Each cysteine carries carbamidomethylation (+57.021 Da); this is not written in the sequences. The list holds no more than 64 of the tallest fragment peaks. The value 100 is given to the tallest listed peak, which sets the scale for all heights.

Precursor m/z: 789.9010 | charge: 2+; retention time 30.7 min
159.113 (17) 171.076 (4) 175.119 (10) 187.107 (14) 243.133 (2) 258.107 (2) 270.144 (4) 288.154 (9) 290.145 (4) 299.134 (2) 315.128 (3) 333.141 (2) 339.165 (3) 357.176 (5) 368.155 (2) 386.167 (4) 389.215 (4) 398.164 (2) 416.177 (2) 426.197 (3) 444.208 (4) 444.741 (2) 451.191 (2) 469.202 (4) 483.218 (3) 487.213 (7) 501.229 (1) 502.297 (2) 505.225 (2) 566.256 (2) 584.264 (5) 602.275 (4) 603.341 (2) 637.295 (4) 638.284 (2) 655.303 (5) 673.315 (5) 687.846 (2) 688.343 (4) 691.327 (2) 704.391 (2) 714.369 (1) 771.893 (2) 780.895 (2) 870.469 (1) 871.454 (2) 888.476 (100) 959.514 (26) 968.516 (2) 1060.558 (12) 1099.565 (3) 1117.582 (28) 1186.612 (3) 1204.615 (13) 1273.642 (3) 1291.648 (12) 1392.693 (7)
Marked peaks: 175.119 [y1], 290.145 [y2], 389.215 [y3], 502.297 [y4], 603.341 [y5], 704.391 [y6], 888.476 [y8], 444.741 [y8^2+], 959.514 [y9], 1060.558 [y10], 1117.582 [y11], 1204.615 [y12], 1291.648 [y13], 1392.693 [y14], 187.107 [b2], 288.154 [b3], 691.327 [b8], 870.469 [y8-H2O], 871.454 [y8-NH3], 1099.565 [y11-H2O], 1186.612 [y12-H2O], 1273.642 [y13-H2O], 687.846 [y14-H2O^2+], 688.343 [y14-NH3^2+], 270.144 [b3-H2O], 357.176 [b4-H2O], 444.208 [b5-H2O], 501.229 [b6-H2O], 602.275 [b7-H2O], 673.315 [b8-H2O], 159.113 [a2], 780.895 [precursor-H2O^2+], 333.141 [internal TSSG]
Call: SVTSSGTAPSTTLVDR - 99%
Modified residues: none
Molecular formula: C64H111N19O27
Precursor mass error: -1.4 ppm
Intensity explained: 82%
Cleavages seen: 13 of 15
Observed mass: 1577.787 Da
Order not fixed by the main ion series: S1-V2, P9-S10

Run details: The sample was prepared from Homo sapiens. Ion dissociation was performed by HCD.